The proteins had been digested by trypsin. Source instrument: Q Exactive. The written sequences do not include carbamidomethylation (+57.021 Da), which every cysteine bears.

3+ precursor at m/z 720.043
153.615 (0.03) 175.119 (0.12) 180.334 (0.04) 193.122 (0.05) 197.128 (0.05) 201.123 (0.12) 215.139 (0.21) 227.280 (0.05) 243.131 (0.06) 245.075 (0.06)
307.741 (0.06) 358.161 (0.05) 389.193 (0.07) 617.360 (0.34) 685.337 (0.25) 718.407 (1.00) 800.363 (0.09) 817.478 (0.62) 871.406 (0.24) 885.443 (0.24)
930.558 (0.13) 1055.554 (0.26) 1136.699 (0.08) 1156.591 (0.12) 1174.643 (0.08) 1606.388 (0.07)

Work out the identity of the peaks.
175.12 (y1 +R); 617.36 (y5); 718.41 (y6 +T); 817.48 (y7 +V); 930.56 (y8 +L); 1174.64 (y10 +DE); 243.13 (b2 +LE); 685.34 (b6); 800.36 (b7 +D); 871.41 (b8 +A); 215.14 (a2); 201.12 (internal VT); 245.08 (internal DE); 358.16 (internal LDE)

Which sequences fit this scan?
LEEELADALDELVTSEILR (very high, 99%)

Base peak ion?
The annotation at m/z 718.407 is y6, which stands for the last 6 residues (TSEILR), charge 1+.